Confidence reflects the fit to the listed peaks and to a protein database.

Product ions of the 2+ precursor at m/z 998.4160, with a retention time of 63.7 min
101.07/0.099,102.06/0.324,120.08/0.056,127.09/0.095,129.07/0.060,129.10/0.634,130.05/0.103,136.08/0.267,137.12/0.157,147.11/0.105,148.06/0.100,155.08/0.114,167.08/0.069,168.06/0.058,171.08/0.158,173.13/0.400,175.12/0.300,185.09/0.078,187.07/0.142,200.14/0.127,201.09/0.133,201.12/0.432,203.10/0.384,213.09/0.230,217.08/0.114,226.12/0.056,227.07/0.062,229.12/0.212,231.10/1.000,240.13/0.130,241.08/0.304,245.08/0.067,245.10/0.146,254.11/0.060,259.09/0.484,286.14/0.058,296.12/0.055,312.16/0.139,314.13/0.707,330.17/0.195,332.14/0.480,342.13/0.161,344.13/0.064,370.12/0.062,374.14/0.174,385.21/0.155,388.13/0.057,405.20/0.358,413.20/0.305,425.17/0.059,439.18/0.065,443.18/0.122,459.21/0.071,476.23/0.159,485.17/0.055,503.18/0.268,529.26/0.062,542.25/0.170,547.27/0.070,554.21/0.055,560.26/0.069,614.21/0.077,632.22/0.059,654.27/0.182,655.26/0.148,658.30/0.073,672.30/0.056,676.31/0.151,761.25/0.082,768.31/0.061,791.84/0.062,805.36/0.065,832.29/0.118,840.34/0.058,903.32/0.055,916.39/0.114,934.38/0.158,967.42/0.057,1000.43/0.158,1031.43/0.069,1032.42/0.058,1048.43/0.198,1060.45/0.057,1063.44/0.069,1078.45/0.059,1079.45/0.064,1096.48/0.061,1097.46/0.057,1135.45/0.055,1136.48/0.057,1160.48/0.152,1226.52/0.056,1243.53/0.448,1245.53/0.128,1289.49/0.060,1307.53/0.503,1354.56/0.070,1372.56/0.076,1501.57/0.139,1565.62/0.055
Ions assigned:
ion	m/z
y1	148.06
y3	405.20
y4	476.23
y5	547.27
y6	676.31
y7	805.36
y8	934.38
y9	1063.44
y11	1307.53
y11(2+)	654.27
y13	1565.62
b2	231.10
b3	332.14
b5	560.26
y1-18	130.05
y2-18	259.09
y4-17	459.21
y5-18	529.26
y6-18	658.30
y8-18	916.39
y11-64	1243.53
b2-18	213.09
b3-18	314.13
b4-18	413.20
b5-18	542.25
a2	203.10
ETV-18 internal	312.16
ETV internal	330.17
EEE-18 internal	370.12
EEE internal	388.13
EEPM(+15.99) internal	503.18
PM(+15.99)EEE internal	632.22
E immonium	102.06
Top hit: TETVEEPM(+15.99)EEEEAAKEE 0.99
Modified residues: oxidation on M8
Share of listed intensity explained: 49%
Source protein: Endoplasmin (HSP90B1, P14625)
Position in protein: 286-302
Observed mass: 1994.817 Da

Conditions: The sample was taken from Homo sapiens. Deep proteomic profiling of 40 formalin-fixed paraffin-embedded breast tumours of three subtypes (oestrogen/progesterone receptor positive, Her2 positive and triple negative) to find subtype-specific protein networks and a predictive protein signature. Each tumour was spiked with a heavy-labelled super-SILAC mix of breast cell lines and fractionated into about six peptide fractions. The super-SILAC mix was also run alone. Conditions of this sample: material: breast tumour tissue (FFPE) spiked with super-SILAC mix. Which fragmentation method? HCD.